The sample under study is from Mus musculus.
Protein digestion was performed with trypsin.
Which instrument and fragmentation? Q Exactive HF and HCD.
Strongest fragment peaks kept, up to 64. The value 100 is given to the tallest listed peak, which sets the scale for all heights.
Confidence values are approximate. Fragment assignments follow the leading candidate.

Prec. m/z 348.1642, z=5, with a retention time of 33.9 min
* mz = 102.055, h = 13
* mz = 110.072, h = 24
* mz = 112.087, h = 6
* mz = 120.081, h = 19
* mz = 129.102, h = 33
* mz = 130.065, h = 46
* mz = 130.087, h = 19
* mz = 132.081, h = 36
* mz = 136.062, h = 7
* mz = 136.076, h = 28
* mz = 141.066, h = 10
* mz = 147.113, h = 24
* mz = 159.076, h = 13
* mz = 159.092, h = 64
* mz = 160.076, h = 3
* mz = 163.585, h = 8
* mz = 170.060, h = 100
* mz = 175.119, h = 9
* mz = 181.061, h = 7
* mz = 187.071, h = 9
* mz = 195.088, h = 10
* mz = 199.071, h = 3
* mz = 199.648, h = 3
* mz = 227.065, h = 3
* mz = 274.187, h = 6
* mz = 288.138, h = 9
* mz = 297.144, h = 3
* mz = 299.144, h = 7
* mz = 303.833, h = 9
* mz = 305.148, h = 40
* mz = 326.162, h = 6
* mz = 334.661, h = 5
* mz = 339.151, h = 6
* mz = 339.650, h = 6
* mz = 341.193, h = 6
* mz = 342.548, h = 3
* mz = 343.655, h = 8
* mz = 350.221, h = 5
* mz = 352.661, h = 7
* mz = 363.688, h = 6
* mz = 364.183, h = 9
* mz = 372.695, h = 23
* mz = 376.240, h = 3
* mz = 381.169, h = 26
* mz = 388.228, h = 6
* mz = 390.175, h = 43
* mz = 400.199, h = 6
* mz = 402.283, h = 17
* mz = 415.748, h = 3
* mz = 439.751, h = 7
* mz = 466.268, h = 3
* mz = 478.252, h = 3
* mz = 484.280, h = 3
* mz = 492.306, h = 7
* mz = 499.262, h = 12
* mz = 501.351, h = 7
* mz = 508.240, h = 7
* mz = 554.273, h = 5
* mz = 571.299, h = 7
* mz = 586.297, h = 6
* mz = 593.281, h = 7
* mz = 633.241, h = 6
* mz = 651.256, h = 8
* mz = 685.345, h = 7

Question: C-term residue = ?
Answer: Lysine (K).

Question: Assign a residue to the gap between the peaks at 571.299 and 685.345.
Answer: For a gap of 114.046, the match is asparagine (N), with residue mass 114.043.

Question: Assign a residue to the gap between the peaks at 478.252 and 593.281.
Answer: A residue mass of 115.027, that of aspartate (D), matches the observed gap of 115.029.

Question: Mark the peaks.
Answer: 147.113 (y1 +K), 341.193 (y3 +GH), 478.252 (y4 +H), 593.281 (y5 +D), 297.144 (y5 2+), 390.175 (y7 2+ +GE), 571.299 (b4), 685.345 (b5 +N), 508.240 (b8 2+ +SWG), 129.102 (y1-H2O), 130.087 (y1-NH3), 288.138 (y5-H2O 2+), 352.661 (y6-H2O 2+), 381.169 (y7-H2O 2+), 326.162 (b2-NH3), 163.585 (b2-NH3 2+), 554.273 (b4-NH3), 334.661 (b5-NH3 2+), 499.262 (internal RVEN), 102.055 (Imm-E), 110.072 (Imm-H), 112.087 (Imm-R-NH3), 159.092 (Imm-W)

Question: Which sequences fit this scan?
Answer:
  WRVENSWGEDHGHK (99%)

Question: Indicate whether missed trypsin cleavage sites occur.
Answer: 1 skipped, after R2.

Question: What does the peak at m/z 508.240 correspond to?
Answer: Assignment for m/z 508.240: b8 2+, i.e. the first 8 residues (WRVENSWG), charge 2+.